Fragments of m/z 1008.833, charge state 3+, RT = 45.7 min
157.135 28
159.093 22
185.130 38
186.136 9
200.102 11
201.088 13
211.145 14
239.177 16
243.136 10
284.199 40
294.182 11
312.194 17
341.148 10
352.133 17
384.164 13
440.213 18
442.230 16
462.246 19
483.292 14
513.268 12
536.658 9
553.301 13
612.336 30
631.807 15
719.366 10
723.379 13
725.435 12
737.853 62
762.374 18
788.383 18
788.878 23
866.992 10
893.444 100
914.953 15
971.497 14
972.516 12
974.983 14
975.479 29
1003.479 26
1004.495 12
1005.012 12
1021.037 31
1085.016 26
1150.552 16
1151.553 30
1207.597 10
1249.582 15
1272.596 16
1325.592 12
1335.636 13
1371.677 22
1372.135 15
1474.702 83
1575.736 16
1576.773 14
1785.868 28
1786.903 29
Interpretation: ALVAGAEIMYGYPITPQNEIMHYWTR
Conf.: high, 99%
Elemental formula: C139H206N34O38S2
Bond coverage: 15 of 25
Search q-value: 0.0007
Protein: 2-oxoglutarate ferredoxin oxidoreductase subunit alpha (SAMN02745219_02100, A0A1M6HUB1)
Precursor neutral mass: 3023.477 Da
Order not fixed by the main ion series: A1-L2, G5-A6, P13-I14, P16-Q17, N18-M21, H22-Y23, W24-R26
Explained peaks:
mz,ion
157.135,a2
159.093,Imm-W
185.130,b2
201.088,internal AE
211.145,internal PI
243.136,internal EI
284.199,b3
294.182,internal PIT-H2O
312.194,internal PIT
352.133,internal MYG
462.246,y3
483.292,b6
612.336,b7
737.853,y11++
762.374,y5
788.383,y12++
788.878,y12++ M+1
893.444,y14++
974.983,y15++
975.479,y15++ M+1
1003.479,y16++
1085.016,y17++
1150.552,y18++
1249.582,y9
1335.636,y22++
1474.702,y11
1575.736,y12
1785.868,y14

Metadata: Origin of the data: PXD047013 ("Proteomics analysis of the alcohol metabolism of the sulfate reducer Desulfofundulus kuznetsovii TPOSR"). Species sampled: Desulfofundulus sp. TPOSR. Sample conditions: strain: TPOSR (DSM 110707); genome: GCF_011393055.1; material: cells; treatment: lactate (20 mM) as electron donor; time: mid-exponential phase. The protease used was trypsin. Data were collected with HCD fragmentation on Orbitrap Exploris 480.